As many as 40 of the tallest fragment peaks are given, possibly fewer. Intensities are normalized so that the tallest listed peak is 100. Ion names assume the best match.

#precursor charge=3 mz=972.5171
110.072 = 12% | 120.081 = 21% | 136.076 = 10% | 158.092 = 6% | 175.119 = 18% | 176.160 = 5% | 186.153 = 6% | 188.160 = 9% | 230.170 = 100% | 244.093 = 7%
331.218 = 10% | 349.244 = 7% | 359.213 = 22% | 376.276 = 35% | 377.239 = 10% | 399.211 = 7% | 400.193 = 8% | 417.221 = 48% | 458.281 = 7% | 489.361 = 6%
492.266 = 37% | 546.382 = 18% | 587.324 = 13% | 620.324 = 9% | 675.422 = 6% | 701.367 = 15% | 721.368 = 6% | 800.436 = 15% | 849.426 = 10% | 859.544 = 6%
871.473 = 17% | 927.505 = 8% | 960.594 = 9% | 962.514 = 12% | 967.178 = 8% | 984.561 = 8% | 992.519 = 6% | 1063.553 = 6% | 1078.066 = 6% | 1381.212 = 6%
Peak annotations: {"y1 +R": 175.119, "y3 +QN": 417.221, "y8": 992.519, "y9 +A": 1063.553, "b1 +(+229.16)-F": 377.239, "b2 +D": 492.266, "b3 +Q": 620.324, "b4 +T": 721.368, "b5 +Q": 849.426, "b6 +I": 962.514, "y1-NH3": 158.092, "y3-H2O": 399.211, "y3-NH3": 400.193, "b14-NH3++": 1078.066, "a1": 349.244, "immonium F": 120.081, "whole tag": 230.170}
Top hit: (+229.16)-FDQTQIQEFK(+229.16)EAFTVIDQNR
How sure: 99%
Modified residues: a TMT 6/10/11-plex tag on the N-terminus and a TMT 6/10/11-plex tag on K10
Calculated mass: 2914.5231 Da
Mass error: +2.2 ppm
Explained intensity: 55%
Backbone bonds with an ion: 10 of 19
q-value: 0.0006
Neutral mass: 2914.529 Da
Order not shown by the fragments: Q7-E11, F13-D17, Q18-N19
Another precursor seems to contribute: (+229.16)-EVENVAITALEGLK(+229.16), charge 2, m/z 972.58; its peaks: y1 376.276, b2 458.281, y2 489.361, y3 546.382, b3 587.324, y4 675.422, b4 701.367, b5 800.436, y6 859.544, b6 871.473, y7 960.594, b7 984.561

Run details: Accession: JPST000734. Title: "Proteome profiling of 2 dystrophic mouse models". organism=Mus musculus. Sample details: strain: C57BL/6 background; material: tibialis anterior muscle; health: mixed: healthy and Duchenne muscular dystrophy models; time: 16 weeks of age; multiplexed genotypes: wild type, mdx, mdx52 (3 mice each); fraction: IEF fraction 31. Enzyme used for proteolysis: trypsin. Run on Q Exactive, fragmented with HCD.